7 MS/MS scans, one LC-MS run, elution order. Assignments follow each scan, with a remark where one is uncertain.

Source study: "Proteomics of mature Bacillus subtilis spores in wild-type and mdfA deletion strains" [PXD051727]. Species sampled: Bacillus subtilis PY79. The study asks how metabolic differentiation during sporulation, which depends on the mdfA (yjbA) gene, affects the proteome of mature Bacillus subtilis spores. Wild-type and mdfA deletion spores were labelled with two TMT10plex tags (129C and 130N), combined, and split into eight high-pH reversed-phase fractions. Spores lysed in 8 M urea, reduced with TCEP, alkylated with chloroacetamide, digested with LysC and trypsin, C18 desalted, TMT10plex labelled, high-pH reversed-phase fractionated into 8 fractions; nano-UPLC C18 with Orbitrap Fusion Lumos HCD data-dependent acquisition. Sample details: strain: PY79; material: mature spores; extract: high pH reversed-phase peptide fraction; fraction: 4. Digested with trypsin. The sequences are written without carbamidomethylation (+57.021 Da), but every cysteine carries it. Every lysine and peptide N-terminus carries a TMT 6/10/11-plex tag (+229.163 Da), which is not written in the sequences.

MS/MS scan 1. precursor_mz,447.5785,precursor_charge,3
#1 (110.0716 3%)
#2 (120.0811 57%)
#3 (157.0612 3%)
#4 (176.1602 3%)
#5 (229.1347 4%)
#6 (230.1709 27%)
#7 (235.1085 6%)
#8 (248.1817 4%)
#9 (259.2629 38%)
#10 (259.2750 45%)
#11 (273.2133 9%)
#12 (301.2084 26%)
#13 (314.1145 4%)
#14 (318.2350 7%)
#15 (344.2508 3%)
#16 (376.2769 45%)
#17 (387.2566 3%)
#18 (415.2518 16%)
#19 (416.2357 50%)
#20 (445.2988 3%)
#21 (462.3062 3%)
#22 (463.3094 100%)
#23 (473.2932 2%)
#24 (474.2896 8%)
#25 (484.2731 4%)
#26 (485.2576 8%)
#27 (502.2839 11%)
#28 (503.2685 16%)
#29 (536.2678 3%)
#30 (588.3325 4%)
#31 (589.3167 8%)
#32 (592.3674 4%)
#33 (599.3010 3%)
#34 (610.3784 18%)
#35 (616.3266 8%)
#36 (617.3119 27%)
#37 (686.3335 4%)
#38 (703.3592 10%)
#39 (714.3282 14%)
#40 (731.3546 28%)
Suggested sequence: AN(deam)SNNFSK
Confidence in the match: tentative, 45%
Lower-ranked matches: ANSN(deam)NFSK (tentative, 45%); ANSNN(deam)FSK (speculative, 10%)
Assignments (first sequence): 376.2769 -> y(1), 463.3094 -> y(2), 610.3784 -> y(3), 301.2084 -> b(1), 416.2357 -> b(2), 503.2685 -> b(3), 617.3119 -> b(4), 731.3546 -> b(5), 445.2988 -> y(2)-H2O, 592.3674 -> y(3)-H2O, 485.2576 -> b(3)-H2O, 599.3010 -> b(4)-H2O, 714.3282 -> b(5)-NH3, 273.2133 -> a(1), 589.3167 -> a(4), 703.3592 -> a(5), 235.1085 -> int. FS, 120.0811 -> Imm-F, 230.1709 -> whole tag

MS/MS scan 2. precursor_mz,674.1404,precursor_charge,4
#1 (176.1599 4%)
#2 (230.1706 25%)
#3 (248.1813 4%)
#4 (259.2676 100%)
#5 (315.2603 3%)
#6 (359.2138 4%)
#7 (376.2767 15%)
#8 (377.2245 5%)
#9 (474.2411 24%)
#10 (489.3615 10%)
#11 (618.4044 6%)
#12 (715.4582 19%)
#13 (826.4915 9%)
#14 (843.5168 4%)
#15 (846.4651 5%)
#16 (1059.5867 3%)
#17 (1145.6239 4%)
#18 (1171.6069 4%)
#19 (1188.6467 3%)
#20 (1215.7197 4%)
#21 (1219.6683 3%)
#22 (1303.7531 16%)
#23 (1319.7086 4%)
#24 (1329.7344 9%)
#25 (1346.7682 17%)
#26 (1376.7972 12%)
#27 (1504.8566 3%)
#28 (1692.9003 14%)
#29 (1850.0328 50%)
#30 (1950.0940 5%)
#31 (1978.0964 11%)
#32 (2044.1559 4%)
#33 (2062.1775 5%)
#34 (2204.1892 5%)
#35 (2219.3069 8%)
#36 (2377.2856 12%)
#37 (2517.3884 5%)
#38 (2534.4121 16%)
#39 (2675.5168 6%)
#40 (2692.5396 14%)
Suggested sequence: EN(deam)QGKKPYTDQPEIK as its M+1 isotope
Confidence in the match: good, 90%
Lower-ranked matches: none
Assignments: 376.2767 -> y(1), 489.3615 -> y(2), 618.4044 -> y(3), 715.4582 -> y(4), 843.5168 -> y(5), 1059.5867 -> y(7), 1319.7086 -> y(9), 2219.3069 -> y(13), 359.2138 -> b(1), 474.2411 -> b(2), 1850.0328 -> b(10), 1978.0964 -> b(11), 2204.1892 -> b(13), 826.4915 -> y(5)-NH3, 1950.0940 -> a(11), 1346.7682 -> precursor^2+, 2692.5396 -> precursor, 230.1706 -> whole tag

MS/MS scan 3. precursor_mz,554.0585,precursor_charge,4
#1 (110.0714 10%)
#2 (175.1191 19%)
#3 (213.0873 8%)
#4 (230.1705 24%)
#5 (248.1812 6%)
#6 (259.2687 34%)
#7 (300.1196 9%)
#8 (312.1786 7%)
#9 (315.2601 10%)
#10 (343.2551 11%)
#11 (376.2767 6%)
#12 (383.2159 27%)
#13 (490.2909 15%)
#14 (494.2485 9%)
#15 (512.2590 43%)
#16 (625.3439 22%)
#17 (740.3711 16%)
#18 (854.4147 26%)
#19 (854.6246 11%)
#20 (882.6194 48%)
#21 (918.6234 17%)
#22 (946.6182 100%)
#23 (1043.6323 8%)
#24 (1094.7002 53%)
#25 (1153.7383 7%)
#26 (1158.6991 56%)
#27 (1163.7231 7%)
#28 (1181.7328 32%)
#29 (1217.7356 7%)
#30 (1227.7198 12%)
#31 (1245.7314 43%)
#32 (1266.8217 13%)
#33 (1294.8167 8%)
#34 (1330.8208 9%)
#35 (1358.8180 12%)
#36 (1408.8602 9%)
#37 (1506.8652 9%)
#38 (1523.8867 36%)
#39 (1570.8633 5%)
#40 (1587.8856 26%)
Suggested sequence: IM(ox)VKPDSINDLEAHR as its M+1 isotope
Confidence in the match: firm, 99%
Lower-ranked matches: none
Assignments: 175.1191 -> y(1), 312.1786 -> y(2), 383.2159 -> y(3), 512.2590 -> y(4), 625.3439 -> y(5), 740.3711 -> y(6), 854.4147 -> y(7), 343.2551 -> b(1), 490.2909 -> b(2), 946.6182 -> b(4), 1158.6991 -> b(6), 1245.7314 -> b(7), 1358.8180 -> b(8), 1587.8856 -> b(10), 494.2485 -> y(4)-H2O, 882.6194 -> b(4)-CH4SO, 1094.7002 -> b(6)-CH4SO, 1181.7328 -> b(7)-CH4SO, 1227.7198 -> b(7)-H2O, 1294.8167 -> b(8)-CH4SO, 1408.8602 -> b(9)-CH4SO, 1523.8867 -> b(10)-CH4SO, 1570.8633 -> b(10)-NH3, 315.2601 -> a(1), 918.6234 -> a(4), 1217.7356 -> a(7), 1330.8208 -> a(8), 213.0873 -> int. PD, 300.1196 -> int. PDS, 110.0714 -> Imm-H, 230.1705 -> whole tag

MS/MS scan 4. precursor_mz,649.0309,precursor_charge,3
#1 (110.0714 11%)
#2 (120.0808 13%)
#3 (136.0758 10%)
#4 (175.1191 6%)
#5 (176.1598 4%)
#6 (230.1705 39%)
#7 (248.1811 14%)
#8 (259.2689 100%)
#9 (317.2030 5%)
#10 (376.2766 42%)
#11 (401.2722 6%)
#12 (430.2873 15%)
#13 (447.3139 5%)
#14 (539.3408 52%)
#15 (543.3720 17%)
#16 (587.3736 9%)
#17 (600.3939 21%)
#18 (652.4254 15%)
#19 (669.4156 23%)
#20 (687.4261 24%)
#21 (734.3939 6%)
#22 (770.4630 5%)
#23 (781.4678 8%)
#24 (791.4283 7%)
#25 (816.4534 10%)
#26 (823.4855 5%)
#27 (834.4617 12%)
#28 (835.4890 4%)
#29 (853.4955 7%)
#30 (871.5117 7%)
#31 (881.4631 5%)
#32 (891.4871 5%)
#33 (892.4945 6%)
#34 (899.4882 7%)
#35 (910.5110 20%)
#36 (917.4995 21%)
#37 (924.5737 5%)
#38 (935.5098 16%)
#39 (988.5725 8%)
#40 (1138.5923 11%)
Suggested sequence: SILGSM(ox)TVEEIYK as its M+1 isotope
Confidence in the match: firm, 99%
Lower-ranked matches: none
Assignments: 376.2766 -> y(1), 539.3408 -> y(2), 652.4254 -> y(3), 781.4678 -> y(4), 910.5110 -> y(5), 317.2030 -> b(1), 430.2873 -> b(2), 543.3720 -> b(3), 600.3939 -> b(4), 687.4261 -> b(5), 834.4617 -> b(6), 935.5098 -> b(7), 892.4945 -> y(5)-H2O, 669.4156 -> b(5)-H2O, 770.4630 -> b(6)-CH4SO, 816.4534 -> b(6)-H2O, 871.5117 -> b(7)-CH4SO, 917.4995 -> b(7)-H2O, 136.0758 -> Imm-Y, 230.1705 -> whole tag

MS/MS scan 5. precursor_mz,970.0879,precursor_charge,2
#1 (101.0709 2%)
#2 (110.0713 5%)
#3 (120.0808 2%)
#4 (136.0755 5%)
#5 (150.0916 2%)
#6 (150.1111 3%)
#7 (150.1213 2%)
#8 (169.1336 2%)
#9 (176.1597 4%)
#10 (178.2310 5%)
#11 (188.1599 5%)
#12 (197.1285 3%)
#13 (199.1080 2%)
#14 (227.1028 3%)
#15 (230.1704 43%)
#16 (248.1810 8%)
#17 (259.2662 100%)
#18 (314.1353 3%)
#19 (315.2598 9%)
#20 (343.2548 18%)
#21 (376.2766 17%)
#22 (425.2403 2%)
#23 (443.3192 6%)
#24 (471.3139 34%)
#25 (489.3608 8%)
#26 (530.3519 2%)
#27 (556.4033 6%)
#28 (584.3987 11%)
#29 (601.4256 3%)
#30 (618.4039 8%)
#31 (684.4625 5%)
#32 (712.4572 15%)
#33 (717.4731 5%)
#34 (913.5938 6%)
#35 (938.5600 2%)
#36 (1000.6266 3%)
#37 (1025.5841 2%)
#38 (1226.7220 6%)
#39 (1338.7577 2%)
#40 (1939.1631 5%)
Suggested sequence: LQIQPESPVVELK as its M+1 isotope
Confidence in the match: firm, 99%
Lower-ranked matches: none
Assignments: 376.2766 -> y(1), 489.3608 -> y(2), 618.4039 -> y(3), 717.4731 -> y(4), 913.5938 -> y(6), 1000.6266 -> y(7), 1226.7220 -> y(9), 343.2548 -> b(1), 471.3139 -> b(2), 584.3987 -> b(3), 712.4572 -> b(4), 938.5600 -> b(6), 1025.5841 -> b(7), 315.2598 -> a(1), 443.3192 -> a(2), 556.4033 -> a(3), 684.4625 -> a(4), 169.1336 -> int. PV-CO, 197.1285 -> int. PV, 199.1080 -> int. PE-CO, 227.1028 -> int. PE, 314.1353 -> int. PES, 425.2403 -> int. PVVE, 101.0709 -> Imm-Q, 230.1704 -> whole tag

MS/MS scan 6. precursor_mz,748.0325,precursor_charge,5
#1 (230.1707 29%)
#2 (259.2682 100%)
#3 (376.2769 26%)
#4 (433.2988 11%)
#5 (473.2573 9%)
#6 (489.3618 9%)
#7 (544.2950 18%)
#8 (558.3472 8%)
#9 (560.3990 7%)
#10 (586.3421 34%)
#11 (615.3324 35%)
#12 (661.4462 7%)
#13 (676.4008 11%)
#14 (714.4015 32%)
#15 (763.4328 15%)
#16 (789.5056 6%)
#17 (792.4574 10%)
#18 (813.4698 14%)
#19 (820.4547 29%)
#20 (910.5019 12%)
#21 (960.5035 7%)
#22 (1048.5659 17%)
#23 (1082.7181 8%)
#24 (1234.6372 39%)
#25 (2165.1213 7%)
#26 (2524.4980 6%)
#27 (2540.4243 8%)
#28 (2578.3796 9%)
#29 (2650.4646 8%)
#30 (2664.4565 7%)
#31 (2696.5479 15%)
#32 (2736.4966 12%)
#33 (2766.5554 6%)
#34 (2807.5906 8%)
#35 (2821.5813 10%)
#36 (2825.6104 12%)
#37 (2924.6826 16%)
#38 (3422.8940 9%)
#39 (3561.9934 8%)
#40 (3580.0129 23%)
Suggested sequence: AGGEAVVVQGDVTKEEDVKNIVQTAIK with a sodium ion in place of a proton (+21.982 Da) (unlocalised)
Confidence in the match: good, 90%
Lower-ranked matches: none
Assignments: 376.2769 -> y(1), 489.3618 -> y(2), 560.3990 -> y(3), 661.4462 -> y(4), 789.5056 -> y(5), 2696.5479 -> y(18), 544.2950 -> b(4), 615.3324 -> b(5), 714.4015 -> b(6), 813.4698 -> b(7), 1234.6372 -> b(11), 2165.1213 -> b(17), 2807.5906 -> y(19)-NH3, 230.1707 -> whole tag

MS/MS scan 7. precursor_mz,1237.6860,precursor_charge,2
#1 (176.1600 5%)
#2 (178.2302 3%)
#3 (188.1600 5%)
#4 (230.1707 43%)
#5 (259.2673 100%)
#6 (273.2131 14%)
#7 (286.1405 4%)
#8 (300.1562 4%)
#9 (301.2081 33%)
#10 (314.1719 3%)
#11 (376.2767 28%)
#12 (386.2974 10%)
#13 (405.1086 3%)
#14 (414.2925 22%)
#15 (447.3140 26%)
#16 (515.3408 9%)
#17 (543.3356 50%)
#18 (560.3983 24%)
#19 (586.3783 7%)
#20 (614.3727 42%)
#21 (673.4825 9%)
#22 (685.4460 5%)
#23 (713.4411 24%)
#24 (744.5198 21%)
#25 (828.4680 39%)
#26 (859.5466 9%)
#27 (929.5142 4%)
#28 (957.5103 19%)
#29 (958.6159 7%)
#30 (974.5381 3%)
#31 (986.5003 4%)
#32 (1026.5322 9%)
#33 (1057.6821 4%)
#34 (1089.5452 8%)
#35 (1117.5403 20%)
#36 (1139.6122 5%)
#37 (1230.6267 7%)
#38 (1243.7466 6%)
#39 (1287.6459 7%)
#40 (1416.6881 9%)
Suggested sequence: AIEAVDECLGEVVDAILAK as its M+1 isotope
Confidence in the match: firm, 99%
Lower-ranked matches: none
Assignments: 376.2767 -> y(1), 447.3140 -> y(2), 560.3983 -> y(3), 673.4825 -> y(4), 744.5198 -> y(5), 859.5466 -> y(6), 958.6159 -> y(7), 1057.6821 -> y(8), 1243.7466 -> y(10), 301.2081 -> b(1), 414.2925 -> b(2), 543.3356 -> b(3), 614.3727 -> b(4), 713.4411 -> b(5), 828.4680 -> b(6), 957.5103 -> b(7), 1117.5403 -> b(8), 1230.6267 -> b(9), 1287.6459 -> b(10), 1416.6881 -> b(11), 273.2131 -> a(1), 386.2974 -> a(2), 515.3408 -> a(3), 586.3783 -> a(4), 685.4460 -> a(5), 929.5142 -> a(7), 1089.5452 -> a(8), 286.1405 -> int. AVD, 300.1562 -> int. EAV, 314.1719 -> int. IEA, 405.1086 -> int. DEC, 230.1707 -> whole tag